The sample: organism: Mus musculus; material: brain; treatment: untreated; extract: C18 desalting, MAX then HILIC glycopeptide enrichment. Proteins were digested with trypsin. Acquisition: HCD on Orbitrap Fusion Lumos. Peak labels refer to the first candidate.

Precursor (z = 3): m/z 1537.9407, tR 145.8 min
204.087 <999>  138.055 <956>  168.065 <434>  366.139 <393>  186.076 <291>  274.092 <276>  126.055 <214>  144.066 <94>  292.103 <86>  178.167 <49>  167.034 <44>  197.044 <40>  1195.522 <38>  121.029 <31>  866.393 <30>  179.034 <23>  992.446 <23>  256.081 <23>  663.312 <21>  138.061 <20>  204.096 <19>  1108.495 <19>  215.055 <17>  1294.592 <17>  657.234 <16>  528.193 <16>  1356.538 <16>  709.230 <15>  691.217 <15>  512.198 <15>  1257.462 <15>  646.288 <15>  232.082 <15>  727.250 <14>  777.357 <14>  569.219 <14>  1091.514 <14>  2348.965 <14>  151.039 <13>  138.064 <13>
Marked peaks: -
Peptide call: unassigned
Measured neutral mass: 4610.800 Da